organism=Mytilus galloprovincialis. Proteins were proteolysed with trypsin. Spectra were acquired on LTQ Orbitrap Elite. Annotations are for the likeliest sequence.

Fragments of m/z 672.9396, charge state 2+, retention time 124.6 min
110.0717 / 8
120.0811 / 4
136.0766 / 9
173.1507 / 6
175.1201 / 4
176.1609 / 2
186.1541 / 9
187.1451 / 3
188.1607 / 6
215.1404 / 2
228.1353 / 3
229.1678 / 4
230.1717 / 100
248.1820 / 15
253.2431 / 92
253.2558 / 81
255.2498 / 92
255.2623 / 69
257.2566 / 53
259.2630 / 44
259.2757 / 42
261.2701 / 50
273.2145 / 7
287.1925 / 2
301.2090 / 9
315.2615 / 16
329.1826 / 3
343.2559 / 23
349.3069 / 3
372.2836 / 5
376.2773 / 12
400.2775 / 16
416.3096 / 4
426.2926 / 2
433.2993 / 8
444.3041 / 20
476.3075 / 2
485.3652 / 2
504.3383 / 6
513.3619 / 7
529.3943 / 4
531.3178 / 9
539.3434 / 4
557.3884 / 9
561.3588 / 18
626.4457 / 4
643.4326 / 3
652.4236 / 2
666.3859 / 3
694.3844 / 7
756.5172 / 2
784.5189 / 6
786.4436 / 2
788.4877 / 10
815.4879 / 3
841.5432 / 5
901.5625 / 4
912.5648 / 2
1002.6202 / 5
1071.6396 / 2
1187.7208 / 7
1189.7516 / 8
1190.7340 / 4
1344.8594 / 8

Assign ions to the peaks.
y1 +K[+229.1629]: 376.28
y2 +G: 433.30
y3 +A: 504.34
y4 +G: 561.36
y6 +NL: 788.49
y8 +TL: 1002.62
b1 +[+229.1629]-L: 343.26
b2 +T: 444.30
b3 +L: 557.39
b5 +NL: 784.52
b6 +G: 841.54
b2-18: 426.29
a1: 315.26
a2: 416.31
a3: 529.39
a5: 756.52
p: 1344.86
tag ion: 230.17

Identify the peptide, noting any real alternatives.
* [+229.1629]-LTLNLGAGK[+229.1629] | 99%